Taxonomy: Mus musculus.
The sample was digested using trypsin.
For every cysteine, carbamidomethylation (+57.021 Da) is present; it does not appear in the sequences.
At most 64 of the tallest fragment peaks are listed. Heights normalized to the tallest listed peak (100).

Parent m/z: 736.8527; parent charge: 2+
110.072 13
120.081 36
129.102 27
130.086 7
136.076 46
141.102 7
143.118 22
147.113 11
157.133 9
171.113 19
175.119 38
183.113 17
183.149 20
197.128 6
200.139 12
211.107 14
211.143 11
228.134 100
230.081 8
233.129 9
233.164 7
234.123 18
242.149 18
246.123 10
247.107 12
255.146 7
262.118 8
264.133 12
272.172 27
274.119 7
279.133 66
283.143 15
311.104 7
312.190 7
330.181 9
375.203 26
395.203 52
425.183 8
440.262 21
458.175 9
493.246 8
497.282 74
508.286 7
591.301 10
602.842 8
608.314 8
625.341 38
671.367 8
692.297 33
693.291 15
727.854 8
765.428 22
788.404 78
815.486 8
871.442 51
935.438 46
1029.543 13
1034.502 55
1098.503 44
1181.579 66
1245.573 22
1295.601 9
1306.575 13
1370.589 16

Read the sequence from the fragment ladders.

Neutral precursor mass: 1471.691 Da, from m/z 736.8527 at charge 2+.

y ions: C-terminus first, starting mass water plus a proton (19.018):
y1 175.119: +156.101 = R
y2 272.172: +97.053 = P
y4 440.262: +168.090 = perhaps A + P (order unknown)
y5 497.282: +57.020 = G
y6 625.341: +128.059 = Q
y7 788.404: +163.063 = Y
y8 935.438: +147.034 = M(+15.99)
y9 1098.503: +163.065 = Y
y10 1245.573: +147.070 = F
From the final y ion to the full peptide (MH+): 227.13 = perhaps A + R, or L/I + N, or Q + V (order unknown)

b ions in order from the N-terminus, measured from a proton (1.007):
b2 228.134: +227.127 = perhaps A + R, or L/I + N, or Q + V (order unknown)
b3 375.203: +147.069 = F

Together the steps give [227.127 Da]FYM[Oxidation]YQG[168.090 Da]PR, with each open stretch written as its mass.

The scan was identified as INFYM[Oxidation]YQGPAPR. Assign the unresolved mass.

227.127 = IN (calculated 227.127)
168.090 = PA (calculated 168.090)
The peptide's calculated mass is 1471.692 Da.

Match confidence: 99%
Peak annotations: 120.081 (imm F); 136.076 (imm Y); 175.119 (y1+); 200.139 (a2+); 211.107 (b2-NH3+); 228.134 (b2+); 234.123 (internal NF-CO); 255.146 (y2-NH3+); 262.118 (internal NF); 272.172 (y2+); 311.104 (internal YM[Oxidation]); 375.203 (b3+); 425.183 (internal NFY); 440.262 (y4+); 458.175 (internal FYM[Oxidation]); 497.282 (y5+); 608.314 (y6-NH3+); 625.341 (y6+); 727.854 (precursor-H2O++); 788.404 (y7+); 871.442 (y8-CH4SO+); 935.438 (y8+); 1034.502 (y9-CH4SO+); 1098.503 (y9+); 1181.579 (y10-CH4SO+); 1245.573 (y10+)